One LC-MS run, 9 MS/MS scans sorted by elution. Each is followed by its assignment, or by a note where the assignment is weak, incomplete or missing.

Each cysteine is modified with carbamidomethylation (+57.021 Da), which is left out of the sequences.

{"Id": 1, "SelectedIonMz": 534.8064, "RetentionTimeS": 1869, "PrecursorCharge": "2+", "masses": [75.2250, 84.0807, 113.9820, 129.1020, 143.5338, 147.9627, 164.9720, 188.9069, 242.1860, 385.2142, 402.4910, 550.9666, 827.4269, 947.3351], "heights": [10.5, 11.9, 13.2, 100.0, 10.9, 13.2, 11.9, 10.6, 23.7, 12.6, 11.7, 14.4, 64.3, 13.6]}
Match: KIASLDTHIA, tentative
Fragment annotation:
827.4269  y8
242.1860  b2
84.0807  imm. K-NH3

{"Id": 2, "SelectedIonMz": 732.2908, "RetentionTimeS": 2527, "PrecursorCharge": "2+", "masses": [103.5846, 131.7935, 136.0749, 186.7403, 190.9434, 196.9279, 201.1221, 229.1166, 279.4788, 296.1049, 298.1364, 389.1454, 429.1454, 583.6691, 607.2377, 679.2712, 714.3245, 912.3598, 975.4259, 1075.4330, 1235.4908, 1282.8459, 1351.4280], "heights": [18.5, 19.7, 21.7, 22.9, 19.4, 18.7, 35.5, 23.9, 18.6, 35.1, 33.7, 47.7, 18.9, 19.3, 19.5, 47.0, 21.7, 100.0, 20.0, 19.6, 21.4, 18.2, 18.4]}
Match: IDCYPDEHGASEA, leaning
Fragment annotation:
912.3598  y9
389.1454  b3
201.1221  a2
229.1166  b2
136.0749  imm. Y
1075.4330  y10

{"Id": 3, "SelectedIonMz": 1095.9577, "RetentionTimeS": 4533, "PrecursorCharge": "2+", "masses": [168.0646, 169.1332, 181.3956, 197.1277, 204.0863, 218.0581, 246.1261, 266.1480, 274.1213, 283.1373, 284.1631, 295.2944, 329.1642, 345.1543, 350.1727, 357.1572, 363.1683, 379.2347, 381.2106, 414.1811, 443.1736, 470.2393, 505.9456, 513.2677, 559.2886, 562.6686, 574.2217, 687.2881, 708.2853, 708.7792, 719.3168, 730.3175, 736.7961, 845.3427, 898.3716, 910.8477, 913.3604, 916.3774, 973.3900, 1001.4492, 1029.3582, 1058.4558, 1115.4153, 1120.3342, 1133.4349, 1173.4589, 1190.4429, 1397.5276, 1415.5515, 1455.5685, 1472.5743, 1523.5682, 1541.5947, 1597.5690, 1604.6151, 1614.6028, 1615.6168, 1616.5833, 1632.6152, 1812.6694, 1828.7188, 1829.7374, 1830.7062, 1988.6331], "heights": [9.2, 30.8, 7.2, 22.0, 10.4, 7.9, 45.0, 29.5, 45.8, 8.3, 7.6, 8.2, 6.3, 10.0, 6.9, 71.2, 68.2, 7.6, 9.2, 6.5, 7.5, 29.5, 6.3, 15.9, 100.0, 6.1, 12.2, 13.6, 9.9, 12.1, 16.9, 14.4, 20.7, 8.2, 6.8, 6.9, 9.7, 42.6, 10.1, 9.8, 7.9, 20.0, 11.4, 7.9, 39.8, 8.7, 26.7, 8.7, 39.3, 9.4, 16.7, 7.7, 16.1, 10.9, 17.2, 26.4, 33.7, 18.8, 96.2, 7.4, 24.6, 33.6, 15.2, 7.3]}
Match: APGSSLGCGEGCGPQGCPVCLA, fairly confident
Theoretical neutral mass: 2189.8962 Da; Mass error: +2.1 ppm; From protein: Mucin-2 (Fcgbp, E9Q9C6)
Fragment annotation:
559.2886  y5
1632.6152  b17
357.1572  int CPV
363.1683  y3
274.1213  int CL
246.1261  int CL-CO
916.3774  b10
1133.4349  b12
1415.5515  b15
1615.6168  b17-NH3
1829.7374  b19 M+1
169.1332  int PV-CO
470.2393  int PVCL
1190.4429  b13
1614.6028  b17-H2O
1828.7188  b19
197.1277  int PV
1058.4558  y10
1604.6151  y15-NH3
719.3168  y6
1472.5743  b16
513.2677  b6
730.3175  b8
1115.4153  b12-H2O
973.3900  b11
345.1543  y3-H2O
1001.4492  y9
1455.5685  b16-NH3
1397.5276  b15-H2O
283.1373  int GPQ
218.0581  int GC
898.3716  b10-H2O
414.1811  int GCPV

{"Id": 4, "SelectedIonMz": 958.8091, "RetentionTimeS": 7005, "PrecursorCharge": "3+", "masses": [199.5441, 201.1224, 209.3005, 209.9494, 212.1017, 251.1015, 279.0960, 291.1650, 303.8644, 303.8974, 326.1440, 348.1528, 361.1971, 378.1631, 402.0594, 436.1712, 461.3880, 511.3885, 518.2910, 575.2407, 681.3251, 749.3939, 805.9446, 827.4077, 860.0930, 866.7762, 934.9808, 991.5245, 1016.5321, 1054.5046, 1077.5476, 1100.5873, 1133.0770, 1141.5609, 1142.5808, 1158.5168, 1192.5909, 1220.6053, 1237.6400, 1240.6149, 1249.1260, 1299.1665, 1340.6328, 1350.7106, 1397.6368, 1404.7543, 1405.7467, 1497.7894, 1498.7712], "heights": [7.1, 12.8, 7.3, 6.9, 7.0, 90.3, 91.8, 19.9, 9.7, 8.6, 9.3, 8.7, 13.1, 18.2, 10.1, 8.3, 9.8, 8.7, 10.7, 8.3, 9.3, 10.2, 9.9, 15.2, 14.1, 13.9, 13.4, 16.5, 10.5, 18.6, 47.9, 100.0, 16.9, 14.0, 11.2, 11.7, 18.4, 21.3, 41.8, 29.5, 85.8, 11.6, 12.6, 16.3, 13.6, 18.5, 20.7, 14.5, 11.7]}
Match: DYVGGTQGDLEEIFLHPGESVIQVSGK, fairly confident
Theoretical neutral mass: 2873.4083 Da; Mass error: -1.0 ppm; From protein: Zymogen granule membrane protein 16 (Zg16, Q8K0C5)
Fragment annotation:
1100.5873  y11
279.0960  b2
251.1015  a2
1249.1260  y24^2
1077.5476  y20^2
1237.6400  y12
1240.6149  y24-NH3^2
1220.6053  y23^2
291.1650  y3
378.1631  b3
1133.0770  y21-NH3^2
991.5245  y18^2
1350.7106  y13
1497.7894  y14
1141.5609  y21^2
934.9808  y17^2
518.2910  y5
749.3939  y14^2
805.9446  y15^2
575.2407  b6-H2O

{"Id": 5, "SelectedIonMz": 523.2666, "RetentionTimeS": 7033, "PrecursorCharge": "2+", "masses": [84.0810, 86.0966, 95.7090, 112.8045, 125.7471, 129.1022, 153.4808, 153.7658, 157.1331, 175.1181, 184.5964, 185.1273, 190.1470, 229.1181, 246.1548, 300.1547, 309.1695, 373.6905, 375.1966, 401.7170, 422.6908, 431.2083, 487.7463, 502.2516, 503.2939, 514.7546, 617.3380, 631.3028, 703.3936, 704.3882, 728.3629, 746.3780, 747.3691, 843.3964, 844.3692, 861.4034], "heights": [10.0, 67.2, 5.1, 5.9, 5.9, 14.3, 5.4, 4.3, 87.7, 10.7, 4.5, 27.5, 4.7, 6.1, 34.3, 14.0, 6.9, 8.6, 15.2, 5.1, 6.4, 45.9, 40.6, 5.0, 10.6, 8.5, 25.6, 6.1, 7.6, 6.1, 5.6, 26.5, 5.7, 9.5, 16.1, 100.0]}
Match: ALDENKEAR, confident
Theoretical neutral mass: 1044.5200 Da; Mass error: -1.3 ppm; From protein: Sucrase-isomaltase, intestinal (Mgam, A0A571BF69)
Fragment annotation:
861.4034  y7
157.1331  a2
86.0966  imm. L/I
431.2083  y7^2
487.7463  y8^2
246.1548  y2
185.1273  b2
746.3780  y6
617.3380  y5
844.3692  y7-NH3
375.1966  y3
300.1547  b3
175.1181  y1
503.2939  y4
84.0810  imm. K-NH3
843.3964  y7-H2O
373.6905  y6^2
514.7546  p-NH3^2
309.1695  y5^2
422.6908  y7-NH3^2
229.1181  int LD
728.3629  y6-H2O

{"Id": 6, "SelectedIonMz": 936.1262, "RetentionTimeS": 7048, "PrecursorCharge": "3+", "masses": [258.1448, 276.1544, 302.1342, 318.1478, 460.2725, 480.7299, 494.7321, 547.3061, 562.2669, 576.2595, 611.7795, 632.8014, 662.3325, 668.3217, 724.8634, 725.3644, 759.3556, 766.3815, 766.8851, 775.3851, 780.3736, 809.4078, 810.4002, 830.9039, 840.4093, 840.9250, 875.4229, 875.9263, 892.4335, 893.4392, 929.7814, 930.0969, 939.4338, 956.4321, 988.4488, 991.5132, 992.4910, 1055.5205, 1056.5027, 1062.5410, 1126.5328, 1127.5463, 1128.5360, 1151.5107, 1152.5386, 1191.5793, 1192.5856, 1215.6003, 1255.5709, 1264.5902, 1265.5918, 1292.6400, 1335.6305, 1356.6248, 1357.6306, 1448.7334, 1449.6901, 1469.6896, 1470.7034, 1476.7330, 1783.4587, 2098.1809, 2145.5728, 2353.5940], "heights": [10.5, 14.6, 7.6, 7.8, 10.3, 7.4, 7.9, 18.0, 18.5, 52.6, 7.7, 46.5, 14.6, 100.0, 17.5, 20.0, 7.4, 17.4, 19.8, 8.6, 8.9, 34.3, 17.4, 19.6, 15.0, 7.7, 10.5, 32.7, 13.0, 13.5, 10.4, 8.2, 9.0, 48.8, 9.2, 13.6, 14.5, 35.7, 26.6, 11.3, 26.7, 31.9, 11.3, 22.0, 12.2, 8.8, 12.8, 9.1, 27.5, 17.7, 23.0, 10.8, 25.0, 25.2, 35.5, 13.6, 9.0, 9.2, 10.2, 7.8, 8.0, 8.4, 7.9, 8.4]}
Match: IDQGHHAGTAYLALTEAVM(ox)FDSAIEK selected as M+2, confident
Theoretical neutral mass: 2803.3487 Da; From protein: Alkaline phosphatase (Alpi, F8VPQ6)
Fragment annotation:
668.3217  b13^2
576.2595  b11^2
956.4321  y8
632.8014  b12^2
1357.6306  y12 M+1
809.4078  y7
875.9263  b17^2 M+1
1127.5463  y21^2
1255.5709  y11
1126.5328  y10
1356.6248  y12
1335.6305  b13
1265.5918  b12 M+1
1151.5107  b11
725.3644  b14^2 M+1
766.8851  b15-NH3^2
830.9039  b16-H2O^2
547.3061  y5
1264.5902  b12
724.8634  b14^2
766.3815  b15-H2O^2
276.1544  y2
662.3325  y6
1448.7334  b14
893.4392  y8-CH4SO M+1
892.4335  y8-CH4SO
1192.5856  y11-CH4SO M+1
1062.5410  y10-CH4SO
258.1448  y2-H2O
875.4229  b17^2
929.7814  p-NH3^3
460.2725  y4
1470.7034  y13 M+1
988.4488  b10
1469.6896  y13
1215.6003  y23-H2O^2
1191.5793  y11-CH4SO
775.3851  b15^2
494.7321  b10^2
318.1478  int AVM(ox)
302.1342  int TEA
759.3556  b7

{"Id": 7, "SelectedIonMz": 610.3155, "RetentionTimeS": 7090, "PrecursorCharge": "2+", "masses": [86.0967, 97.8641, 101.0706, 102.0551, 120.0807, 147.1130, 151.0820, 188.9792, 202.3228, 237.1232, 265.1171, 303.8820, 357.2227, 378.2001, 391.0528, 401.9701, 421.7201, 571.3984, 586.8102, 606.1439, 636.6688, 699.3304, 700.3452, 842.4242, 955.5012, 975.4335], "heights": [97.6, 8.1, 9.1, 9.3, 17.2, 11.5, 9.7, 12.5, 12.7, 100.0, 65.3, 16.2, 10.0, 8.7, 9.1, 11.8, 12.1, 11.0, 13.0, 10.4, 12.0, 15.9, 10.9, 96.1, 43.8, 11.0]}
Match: TYLPTFETII + a sodium ion in place of a proton (+21.982 Da) (site open), tentative
Fragment annotation:
237.1232  a2
86.0967  imm. L/I
842.4242  y7
265.1171  b2
955.5012  y8
120.0807  imm. F
975.4335  b8
378.2001  b3

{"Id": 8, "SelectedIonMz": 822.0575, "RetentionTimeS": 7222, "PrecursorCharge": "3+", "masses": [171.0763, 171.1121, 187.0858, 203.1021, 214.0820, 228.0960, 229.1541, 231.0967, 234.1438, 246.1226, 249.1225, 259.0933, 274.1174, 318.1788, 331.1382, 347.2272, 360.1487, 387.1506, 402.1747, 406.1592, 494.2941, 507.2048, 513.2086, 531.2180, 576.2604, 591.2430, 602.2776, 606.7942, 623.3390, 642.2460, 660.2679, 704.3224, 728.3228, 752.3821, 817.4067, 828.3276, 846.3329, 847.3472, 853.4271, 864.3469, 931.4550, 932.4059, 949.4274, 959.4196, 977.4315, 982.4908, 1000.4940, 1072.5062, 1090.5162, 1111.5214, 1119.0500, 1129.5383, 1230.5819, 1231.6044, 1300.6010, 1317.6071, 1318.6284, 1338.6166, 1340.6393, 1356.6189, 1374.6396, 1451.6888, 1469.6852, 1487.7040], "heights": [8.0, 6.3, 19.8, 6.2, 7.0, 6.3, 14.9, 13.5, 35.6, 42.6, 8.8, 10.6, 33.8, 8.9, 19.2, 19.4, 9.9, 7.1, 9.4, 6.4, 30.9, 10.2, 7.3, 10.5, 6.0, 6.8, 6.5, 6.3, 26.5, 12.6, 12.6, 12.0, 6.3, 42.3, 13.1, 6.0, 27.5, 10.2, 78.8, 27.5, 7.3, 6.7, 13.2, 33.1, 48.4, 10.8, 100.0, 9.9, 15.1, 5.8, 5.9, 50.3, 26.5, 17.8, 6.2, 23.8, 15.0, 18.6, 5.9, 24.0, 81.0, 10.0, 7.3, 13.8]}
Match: SWGAEEFGLIGSTEFTEEFLSK, confident
Theoretical neutral mass: 2463.1482 Da; Mass error: +1.0 ppm; From protein: Aminopeptidase NAALADL1 (Naaladl1, Q7M758)
Fragment annotation:
1000.4940  y8
1374.6396  y12
853.4271  y7
1129.5383  y9
977.4315  b9
246.1226  a2
752.3821  y6
234.1438  y2
274.1174  b2
959.4196  b9-H2O
494.2941  y4
864.3469  b8
846.3329  b8-H2O
623.3390  y5
1230.5819  y10
1356.6189  y12-H2O
1317.6071  y11
347.2272  y3
331.1382  b3
1090.5162  b10
231.0967  int TE
642.2460  b6-H2O
982.4908  y8-H2O
259.0933  int EE
531.2180  b5
507.2048  int EFTE
1072.5062  b10-H2O
402.1747  b4
318.1788  int FGL
249.1225  int FT
513.2086  b5-H2O
387.1506  int GAEE
406.1592  int EEF
171.1121  int GL
606.7942  y10-H2O^2
1300.6010  y11-NH3
203.1021  int TE-CO
1111.5214  y9-H2O

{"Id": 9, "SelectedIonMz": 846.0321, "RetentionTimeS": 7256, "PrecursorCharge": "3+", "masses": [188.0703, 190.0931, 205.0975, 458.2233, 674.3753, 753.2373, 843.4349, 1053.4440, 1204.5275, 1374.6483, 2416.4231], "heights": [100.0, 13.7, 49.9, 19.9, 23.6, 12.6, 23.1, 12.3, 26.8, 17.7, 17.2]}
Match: FGQGSGPIVMDDVACGGYEDYLW, tentative
Fragment annotation:
205.0975  b2
1204.5275  b12
843.4349  b9
1374.6483  b14

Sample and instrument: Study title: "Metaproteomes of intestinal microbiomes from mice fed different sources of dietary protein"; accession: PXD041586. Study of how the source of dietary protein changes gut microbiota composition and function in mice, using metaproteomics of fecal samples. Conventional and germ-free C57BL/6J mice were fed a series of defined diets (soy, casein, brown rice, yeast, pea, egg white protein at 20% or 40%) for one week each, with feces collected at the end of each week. Experimental condition: strain: C57BL/6J; material: feces; treatment: 20% casein protein diet. The proteins had been digested by trypsin. Fragmentation: HCD; instrument: Q Exactive HF.